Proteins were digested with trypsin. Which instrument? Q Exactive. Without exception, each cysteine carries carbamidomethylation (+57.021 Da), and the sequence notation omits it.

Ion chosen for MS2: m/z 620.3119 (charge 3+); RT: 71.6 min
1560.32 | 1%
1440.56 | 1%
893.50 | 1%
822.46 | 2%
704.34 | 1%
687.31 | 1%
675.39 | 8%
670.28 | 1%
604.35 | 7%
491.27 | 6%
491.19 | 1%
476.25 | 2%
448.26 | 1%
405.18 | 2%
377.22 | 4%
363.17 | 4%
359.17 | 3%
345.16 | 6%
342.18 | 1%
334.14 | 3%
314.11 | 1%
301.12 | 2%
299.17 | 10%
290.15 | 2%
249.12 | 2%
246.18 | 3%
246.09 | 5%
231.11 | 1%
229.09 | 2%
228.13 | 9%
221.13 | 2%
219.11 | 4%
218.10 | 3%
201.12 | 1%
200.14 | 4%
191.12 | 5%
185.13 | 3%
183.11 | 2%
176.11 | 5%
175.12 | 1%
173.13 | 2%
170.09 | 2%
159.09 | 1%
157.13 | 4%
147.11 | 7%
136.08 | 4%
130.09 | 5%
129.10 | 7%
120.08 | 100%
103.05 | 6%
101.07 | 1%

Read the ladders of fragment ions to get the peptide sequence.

The neutral mass calculated from the precursor m/z 620.3119 and charge 3+ is 1857.914 Da.

Reading from the C-terminal end, the y series starts at water plus a proton (19.018):
y1 147.11: +128.09 = K
y2 246.18: +99.07 = V
y3 377.22: +131.04 = M
y4 491.27: +114.05 = N
y5 604.35: +113.08 = L/I
y6 675.39: +71.04 = A
y7 822.46: +147.07 = F
y8 893.50: +71.04 = A
The last y ion falls 965.42 short of MH+, which corresponds to residues left unassigned

Starting from a proton (1.007), the b series reads from the N-terminus:
b2 249.12: +248.11 = a gap (could be F + T, in either order)
b3 363.17: +114.05 = N
b4 476.25: +113.08 = L/I
b6 704.34: +228.09 = a gap (could be M + P, or N + N, in either order)

From b 704.34, y 893.50 and the neutral mass: 262.09 = a gap (could be D + F, or M + M, in either order)

Sequence with mass gaps: [248.11]NL[228.09][262.09]AFALNMVK. L stands for leucine or isoleucine, which have the same mass.

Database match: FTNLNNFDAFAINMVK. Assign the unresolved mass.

- FT: calculated 248.116, observed 248.11
- NN: calculated 228.086, observed 228.09
- FD: calculated 262.095, observed 262.09
Calculated mass 1857.908 Da; observed 1857.914 Da.

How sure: high
Annotated peaks: immonium F (120.08); internal AIN (299.17); internal NL (228.13); y6 (675.39); y1 (147.11); y1-H2O (129.10); y5 (604.35); y4 (491.27); b3-H2O (345.16); internal AF-CO (191.12); internal NM (246.09); y1-NH3 (130.09); b3 (363.17); internal AI-CO (157.13); internal NL-CO (200.14); y3 (377.22); internal AF (219.11); internal NM-CO (218.10); y2 (246.18); internal INM (359.17); internal AI (185.13); internal FDA (334.14); y7 (822.46); b2 (249.12); a2 (221.13); internal AFA (290.15); internal DAFA (405.18); b4 (476.25); internal NN (229.09); b2-H2O (231.11); b6 (704.34); y8 (893.50); a4 (448.26); internal NNFD (491.19); b6-NH3 (687.31)